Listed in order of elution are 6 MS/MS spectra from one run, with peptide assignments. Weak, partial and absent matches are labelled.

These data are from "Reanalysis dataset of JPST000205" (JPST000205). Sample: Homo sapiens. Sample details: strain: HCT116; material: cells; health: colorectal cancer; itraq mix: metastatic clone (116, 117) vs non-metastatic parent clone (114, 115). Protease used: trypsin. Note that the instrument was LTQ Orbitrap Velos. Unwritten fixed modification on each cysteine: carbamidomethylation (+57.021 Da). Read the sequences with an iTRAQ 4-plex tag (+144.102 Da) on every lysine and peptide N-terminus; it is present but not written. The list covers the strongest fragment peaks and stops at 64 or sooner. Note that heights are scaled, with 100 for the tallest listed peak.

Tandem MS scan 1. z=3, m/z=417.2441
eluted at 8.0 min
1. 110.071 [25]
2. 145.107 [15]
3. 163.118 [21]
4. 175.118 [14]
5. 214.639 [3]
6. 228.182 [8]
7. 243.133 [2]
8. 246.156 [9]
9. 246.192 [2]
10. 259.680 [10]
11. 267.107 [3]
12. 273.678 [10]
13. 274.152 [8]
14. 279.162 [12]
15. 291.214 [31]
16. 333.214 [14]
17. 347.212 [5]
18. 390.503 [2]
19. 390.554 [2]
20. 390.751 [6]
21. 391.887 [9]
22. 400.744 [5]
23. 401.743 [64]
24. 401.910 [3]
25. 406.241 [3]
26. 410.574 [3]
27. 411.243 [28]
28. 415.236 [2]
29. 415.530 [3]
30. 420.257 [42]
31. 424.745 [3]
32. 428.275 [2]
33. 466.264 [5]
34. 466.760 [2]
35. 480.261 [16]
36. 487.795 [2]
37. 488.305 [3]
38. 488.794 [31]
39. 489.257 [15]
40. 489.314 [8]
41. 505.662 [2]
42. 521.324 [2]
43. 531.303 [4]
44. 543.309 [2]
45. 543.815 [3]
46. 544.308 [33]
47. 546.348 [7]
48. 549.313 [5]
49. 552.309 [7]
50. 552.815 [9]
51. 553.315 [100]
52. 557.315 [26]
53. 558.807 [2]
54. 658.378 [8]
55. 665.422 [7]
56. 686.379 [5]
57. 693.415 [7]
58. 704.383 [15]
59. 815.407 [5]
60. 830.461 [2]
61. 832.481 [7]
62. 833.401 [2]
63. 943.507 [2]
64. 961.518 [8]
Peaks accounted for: none made
Assignment: no confident match

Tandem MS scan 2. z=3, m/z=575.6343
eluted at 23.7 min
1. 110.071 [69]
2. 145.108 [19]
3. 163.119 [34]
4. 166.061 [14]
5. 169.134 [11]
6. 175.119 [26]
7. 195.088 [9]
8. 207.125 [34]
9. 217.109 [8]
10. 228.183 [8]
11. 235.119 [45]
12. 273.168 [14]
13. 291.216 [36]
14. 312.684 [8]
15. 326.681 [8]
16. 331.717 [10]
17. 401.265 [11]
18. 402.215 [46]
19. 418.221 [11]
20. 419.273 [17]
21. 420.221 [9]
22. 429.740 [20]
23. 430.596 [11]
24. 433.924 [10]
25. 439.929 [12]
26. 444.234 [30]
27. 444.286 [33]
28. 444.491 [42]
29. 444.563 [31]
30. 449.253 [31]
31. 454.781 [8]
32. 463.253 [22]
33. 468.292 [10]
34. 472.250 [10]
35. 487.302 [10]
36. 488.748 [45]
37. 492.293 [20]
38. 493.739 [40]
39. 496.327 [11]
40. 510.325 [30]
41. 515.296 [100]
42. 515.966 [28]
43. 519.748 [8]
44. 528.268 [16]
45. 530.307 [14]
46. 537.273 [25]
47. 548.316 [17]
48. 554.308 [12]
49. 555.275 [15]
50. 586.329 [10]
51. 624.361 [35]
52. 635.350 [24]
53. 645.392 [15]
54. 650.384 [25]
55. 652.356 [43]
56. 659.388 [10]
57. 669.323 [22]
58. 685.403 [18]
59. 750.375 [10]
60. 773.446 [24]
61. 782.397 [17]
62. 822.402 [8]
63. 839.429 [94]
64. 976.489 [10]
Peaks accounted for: 175.119 = y1; 418.221 = y3; 555.275 = y4; 669.323 = y5; 839.429 = y7; 420.221 = y7^2; 976.489 = y8; 488.748 = y8^2; 537.273 = y9^2; 273.168 = b1; 402.215 = b2; 515.296 = b3; 652.356 = b4; 326.681 = b4^2; 472.250 = b7^2; 822.402 = y7-NH3; 487.302 = a3; 624.361 = a4; 195.088 = int(HG); 207.125 = int(HP-CO); 235.119 = int(HP); 110.071 = Imm-H; 145.108 = whole tag
Assignment: QEIHPHGLNHGWR 0.98
Molecular formula: C74[13C]3H113N26[15N]O19
Bonds covered: 11 of 12
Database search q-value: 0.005
From protein: mRNA export factor GLE1 (GLE1, Q53GS7)

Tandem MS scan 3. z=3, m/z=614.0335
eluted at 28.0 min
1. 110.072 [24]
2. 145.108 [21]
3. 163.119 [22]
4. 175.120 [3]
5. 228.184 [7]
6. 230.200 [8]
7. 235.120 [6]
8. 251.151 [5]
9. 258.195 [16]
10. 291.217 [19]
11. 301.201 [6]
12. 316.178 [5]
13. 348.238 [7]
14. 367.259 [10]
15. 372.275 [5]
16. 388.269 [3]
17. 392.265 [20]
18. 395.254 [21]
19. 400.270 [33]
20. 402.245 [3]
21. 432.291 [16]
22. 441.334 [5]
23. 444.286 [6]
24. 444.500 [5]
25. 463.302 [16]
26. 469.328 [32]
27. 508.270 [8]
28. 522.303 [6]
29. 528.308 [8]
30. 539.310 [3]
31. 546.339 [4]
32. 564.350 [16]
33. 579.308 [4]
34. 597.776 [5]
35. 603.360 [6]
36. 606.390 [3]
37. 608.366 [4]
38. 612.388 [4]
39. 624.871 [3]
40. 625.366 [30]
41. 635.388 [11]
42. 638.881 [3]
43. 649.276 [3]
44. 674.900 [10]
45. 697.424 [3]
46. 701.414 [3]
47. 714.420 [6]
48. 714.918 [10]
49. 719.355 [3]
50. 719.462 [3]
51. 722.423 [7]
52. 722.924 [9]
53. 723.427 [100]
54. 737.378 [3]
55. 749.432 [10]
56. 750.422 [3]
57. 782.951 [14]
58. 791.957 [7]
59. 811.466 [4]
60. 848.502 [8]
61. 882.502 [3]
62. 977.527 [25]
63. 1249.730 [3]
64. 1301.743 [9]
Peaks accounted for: none made
Assignment: no peptide assigned

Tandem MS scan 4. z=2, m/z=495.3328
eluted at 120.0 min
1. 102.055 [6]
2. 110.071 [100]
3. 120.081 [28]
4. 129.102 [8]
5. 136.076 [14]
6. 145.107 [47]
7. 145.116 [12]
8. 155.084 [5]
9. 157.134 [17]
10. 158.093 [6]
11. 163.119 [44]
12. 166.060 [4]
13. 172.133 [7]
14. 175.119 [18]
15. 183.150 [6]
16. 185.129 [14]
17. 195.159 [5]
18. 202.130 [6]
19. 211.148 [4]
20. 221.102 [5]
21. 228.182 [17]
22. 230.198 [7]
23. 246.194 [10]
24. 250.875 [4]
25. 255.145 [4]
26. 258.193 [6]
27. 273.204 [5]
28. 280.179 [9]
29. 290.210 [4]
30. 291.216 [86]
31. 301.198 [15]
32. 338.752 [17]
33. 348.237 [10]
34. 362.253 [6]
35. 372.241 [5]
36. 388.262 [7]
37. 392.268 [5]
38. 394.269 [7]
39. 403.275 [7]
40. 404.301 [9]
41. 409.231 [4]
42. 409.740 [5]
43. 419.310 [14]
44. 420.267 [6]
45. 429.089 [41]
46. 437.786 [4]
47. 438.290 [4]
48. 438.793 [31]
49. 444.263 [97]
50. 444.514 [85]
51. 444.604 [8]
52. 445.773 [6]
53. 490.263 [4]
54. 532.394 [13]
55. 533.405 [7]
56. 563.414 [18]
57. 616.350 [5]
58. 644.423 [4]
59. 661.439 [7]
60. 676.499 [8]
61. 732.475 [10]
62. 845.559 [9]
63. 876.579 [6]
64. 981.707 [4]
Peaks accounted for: none made
Assignment: no peptide assigned

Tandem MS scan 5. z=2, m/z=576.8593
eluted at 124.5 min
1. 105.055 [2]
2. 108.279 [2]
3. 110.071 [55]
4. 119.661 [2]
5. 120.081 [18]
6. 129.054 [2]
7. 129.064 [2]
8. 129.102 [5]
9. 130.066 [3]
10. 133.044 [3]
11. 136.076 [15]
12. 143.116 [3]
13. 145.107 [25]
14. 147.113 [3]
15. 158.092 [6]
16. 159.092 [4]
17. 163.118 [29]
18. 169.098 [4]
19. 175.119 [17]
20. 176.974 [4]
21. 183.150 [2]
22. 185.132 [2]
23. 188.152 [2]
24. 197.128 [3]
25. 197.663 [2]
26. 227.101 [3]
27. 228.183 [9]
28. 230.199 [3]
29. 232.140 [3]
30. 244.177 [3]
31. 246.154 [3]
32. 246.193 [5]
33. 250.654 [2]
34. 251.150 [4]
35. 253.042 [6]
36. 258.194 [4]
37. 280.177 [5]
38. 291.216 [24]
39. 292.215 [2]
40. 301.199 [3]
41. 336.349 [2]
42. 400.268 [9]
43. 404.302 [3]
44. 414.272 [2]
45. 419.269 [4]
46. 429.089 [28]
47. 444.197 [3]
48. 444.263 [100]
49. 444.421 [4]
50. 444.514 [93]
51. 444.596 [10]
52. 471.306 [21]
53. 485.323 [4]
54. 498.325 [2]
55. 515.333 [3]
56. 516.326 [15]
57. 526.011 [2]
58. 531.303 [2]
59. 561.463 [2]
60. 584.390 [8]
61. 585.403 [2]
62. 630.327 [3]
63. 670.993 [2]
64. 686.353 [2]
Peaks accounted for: none made
Assignment: unassigned

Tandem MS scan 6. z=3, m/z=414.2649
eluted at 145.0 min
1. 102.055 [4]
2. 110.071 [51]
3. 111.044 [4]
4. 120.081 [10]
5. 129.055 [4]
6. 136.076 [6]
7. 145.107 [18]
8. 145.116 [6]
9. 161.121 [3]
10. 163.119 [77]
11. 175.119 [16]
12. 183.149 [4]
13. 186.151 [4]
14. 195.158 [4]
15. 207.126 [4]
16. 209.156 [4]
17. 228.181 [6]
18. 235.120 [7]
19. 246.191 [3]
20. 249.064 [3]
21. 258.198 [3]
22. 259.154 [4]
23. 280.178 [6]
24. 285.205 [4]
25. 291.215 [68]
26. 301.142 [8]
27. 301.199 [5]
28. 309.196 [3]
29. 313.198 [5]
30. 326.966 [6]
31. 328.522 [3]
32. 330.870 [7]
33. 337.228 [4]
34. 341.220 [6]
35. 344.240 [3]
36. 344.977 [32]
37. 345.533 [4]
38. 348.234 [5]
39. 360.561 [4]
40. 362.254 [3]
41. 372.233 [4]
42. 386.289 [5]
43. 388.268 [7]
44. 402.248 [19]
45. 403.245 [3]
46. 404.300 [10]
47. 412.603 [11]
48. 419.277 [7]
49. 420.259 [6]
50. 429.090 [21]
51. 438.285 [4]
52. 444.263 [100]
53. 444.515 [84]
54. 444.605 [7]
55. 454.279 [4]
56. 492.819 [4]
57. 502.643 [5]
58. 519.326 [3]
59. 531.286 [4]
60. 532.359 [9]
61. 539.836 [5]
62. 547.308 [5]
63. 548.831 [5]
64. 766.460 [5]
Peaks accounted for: none made
Assignment: no confident match